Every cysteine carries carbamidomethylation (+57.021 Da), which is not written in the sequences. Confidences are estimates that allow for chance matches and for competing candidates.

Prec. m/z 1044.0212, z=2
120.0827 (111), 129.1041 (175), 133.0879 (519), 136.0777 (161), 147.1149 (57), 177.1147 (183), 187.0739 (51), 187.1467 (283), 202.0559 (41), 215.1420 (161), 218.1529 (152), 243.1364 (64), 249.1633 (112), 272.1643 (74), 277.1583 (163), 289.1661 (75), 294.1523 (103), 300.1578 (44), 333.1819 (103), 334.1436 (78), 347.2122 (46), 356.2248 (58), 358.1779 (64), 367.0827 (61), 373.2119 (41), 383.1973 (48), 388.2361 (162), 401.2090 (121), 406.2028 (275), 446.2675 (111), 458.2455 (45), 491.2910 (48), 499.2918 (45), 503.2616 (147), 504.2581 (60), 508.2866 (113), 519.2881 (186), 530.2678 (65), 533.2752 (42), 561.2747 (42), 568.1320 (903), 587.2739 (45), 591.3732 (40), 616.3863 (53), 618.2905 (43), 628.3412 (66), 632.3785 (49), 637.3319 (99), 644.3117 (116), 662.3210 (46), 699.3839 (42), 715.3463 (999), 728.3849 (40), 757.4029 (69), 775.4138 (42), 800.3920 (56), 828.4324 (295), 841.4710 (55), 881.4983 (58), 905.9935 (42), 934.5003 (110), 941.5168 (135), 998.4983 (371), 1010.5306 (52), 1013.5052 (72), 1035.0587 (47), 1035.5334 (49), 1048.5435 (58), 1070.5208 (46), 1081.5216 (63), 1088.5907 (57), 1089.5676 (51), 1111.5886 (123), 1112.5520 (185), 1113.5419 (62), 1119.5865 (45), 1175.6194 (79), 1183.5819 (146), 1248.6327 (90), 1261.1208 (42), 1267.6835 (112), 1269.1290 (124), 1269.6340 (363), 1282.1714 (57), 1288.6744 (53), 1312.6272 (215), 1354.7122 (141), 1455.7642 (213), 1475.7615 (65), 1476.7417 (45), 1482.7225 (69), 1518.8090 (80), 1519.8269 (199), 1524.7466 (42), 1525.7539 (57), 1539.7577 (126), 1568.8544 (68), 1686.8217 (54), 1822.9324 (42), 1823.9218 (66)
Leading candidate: TIGEFGGIEANPTYETLM[Oxidation]K
Confidence: 99%
Formula: C92H143N21O32S
Mass error: +16.7 ppm
Share of listed intensity explained: 34%
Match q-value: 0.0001
Observed mass: 2086.028 Da
Identified fragments:
y1 +K	147.11
y2 +M[Oxidation]	294.15
y4 +TL	508.29
y5 +E	637.33
y6 +Y	800.39
y8 +PT	998.50
y9 +N	1112.55
y10 +A	1183.58
y11 +E	1312.63
y13 +GI	1482.72
y14 +G	1539.76
y15 +F	1686.82
b2 +TI	215.14
b3 +G	272.16
b4 +E	401.21
b7 +FGG	662.32
b8 +I	775.41
y1-H2O	129.10
y8-CH4SO	934.50
y9-CH4SO	1048.54
y10-CH4SO	1119.59
y11-CH4SO	1248.63
y14-CH4SO	1475.76
b4-H2O	383.20
b5-H2O	530.27
b7-H2O	644.31
b8-H2O	757.40
b13-H2O	1269.63
a2	187.15
a4	373.21
internal IGE	300.16
internal GEF	334.14
immonium F	120.08
immonium Y	136.08

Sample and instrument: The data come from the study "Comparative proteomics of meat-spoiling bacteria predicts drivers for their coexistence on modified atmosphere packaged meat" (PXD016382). The sample: material: bacterial cells; medium: meat simulation medium; time: exponential growth phase. enzyme=trypsin. Fragment spectra were generated by HCD and measured on Q Exactive HF-X.